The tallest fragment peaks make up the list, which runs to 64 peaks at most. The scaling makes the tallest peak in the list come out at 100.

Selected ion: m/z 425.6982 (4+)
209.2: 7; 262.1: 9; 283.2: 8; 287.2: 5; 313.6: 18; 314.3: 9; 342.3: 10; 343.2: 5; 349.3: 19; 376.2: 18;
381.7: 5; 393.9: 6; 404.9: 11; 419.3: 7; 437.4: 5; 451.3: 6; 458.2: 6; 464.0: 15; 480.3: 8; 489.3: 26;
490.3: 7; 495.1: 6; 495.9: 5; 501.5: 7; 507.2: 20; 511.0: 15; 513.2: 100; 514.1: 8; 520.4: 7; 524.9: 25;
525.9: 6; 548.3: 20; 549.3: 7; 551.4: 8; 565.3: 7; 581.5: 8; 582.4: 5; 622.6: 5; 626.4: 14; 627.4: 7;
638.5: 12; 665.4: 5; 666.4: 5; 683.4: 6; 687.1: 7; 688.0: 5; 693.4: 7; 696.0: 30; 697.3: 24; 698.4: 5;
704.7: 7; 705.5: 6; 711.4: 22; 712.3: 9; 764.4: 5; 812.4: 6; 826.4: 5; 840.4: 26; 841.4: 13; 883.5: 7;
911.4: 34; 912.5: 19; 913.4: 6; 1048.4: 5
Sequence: YFRDEYEAHINDK 0.99
Mods: none | Molecular formula: C76H106N20O25 | Precursor error: -0.1 ppm | Explained intensity: 45% | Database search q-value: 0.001 | Neutral mass: 1698.764 Da | Order taken from the database: R3-E5, D12-K13
Assignments: 262.1 y2; 376.2 y3; 489.3 y4; 626.4 y5; 313.6 y5 2+; 697.3 y6; 349.3 y6 2+; 826.4 y7; 464.0 y11 3+; 513.2 y12 3+; 711.4 b5; 480.3 b11 3+; 565.3 b4-NH3; 693.4 b5-H2O; 283.2 a2; 683.4 a5; 404.9 y7-H2O 2+ or b9 3+; 490.3 y4 isotope; 627.4 y5 isotope; 698.4 y6 isotope; 712.3 b5 isotope

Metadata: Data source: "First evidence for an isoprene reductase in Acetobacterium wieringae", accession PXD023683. Experimental condition: organism: enrichment culture (Acetobacterium wieringae and Comamonas sp.); material: cells; medium: H2/bicarbonate minimal medium; treatment: no isoprene; time: 10 days. Protein cleavage by trypsin. Precursors were fragmented using HCD; instrument: Orbitrap Fusion Lumos. MS2 resolution: low (0.5 m/z tolerance).